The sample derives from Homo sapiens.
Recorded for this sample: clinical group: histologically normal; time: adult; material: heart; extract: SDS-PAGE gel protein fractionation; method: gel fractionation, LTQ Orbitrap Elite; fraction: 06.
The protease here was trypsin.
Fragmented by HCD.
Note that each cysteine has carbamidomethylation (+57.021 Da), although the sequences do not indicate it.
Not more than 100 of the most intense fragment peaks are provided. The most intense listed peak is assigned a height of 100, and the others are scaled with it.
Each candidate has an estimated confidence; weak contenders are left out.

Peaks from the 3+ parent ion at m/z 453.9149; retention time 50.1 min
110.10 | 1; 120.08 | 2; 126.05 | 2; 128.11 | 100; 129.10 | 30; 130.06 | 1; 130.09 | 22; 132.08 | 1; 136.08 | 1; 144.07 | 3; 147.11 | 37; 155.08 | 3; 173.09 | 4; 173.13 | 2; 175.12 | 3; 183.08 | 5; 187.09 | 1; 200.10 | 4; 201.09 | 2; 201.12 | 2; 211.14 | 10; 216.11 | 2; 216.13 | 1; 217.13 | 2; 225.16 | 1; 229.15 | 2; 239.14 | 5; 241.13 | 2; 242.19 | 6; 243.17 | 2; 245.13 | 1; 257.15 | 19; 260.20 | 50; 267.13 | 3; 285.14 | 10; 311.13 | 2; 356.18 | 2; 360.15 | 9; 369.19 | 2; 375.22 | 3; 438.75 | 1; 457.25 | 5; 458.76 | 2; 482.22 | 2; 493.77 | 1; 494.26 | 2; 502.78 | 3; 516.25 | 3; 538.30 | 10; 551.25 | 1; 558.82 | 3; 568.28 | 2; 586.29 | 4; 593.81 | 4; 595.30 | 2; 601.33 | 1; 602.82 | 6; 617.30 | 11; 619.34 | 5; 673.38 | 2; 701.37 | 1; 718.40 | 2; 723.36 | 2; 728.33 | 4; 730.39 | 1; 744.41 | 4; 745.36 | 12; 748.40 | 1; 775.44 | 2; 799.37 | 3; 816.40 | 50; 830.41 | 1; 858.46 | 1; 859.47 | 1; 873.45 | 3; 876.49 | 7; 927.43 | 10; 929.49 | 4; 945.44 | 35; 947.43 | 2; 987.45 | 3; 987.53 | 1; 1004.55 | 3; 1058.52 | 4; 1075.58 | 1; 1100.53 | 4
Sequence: [Acetyl]-LEAQTRPFDLK, almost certain
Formula: C61H98N16O19; Precursor mass error: +2.5 ppm; Share of listed intensity explained: 63%; Protein match: Myosin-7 (MYH7, P12883); Protein positions: 24-34; Observed mass: 1358.723 Da
Matched peaks: a(1) 128.11, y(2) 260.20, y(1) 147.11, y(1)-H2O 129.10, y(1)-NH3 130.09, a(2) 257.15, b(2) 285.14, y(9)++ 538.30, internal-PFD 360.15, y(7) 876.49, y(2)-H2O 242.19, y(10)++ 602.82, internal-EA-H2O 183.08, y(5) 619.34, internal-AQTR 457.25, internal-EA-CO 173.09, internal-AQ 200.10, b(9) 1100.53, y(10)-H2O++ 593.81, internal-RPFD 516.25, y(8)++ 502.78, y(8) 1004.55, y(3) 375.22, b(2)-H2O 267.13, internal-EA 201.09, y(6) 775.44, y(8)-NH3++ 494.26, internal-PF-CO 217.13, y(2)-NH3 243.17, immonium F 120.08, b(3) 356.18, y(7)-NH3 859.47, y(7)++ 438.75, y(9) 1075.58, y(8)-H2O++ 493.77, y(5)-H2O 601.33, y(8)-NH3 987.53, internal-PF 245.13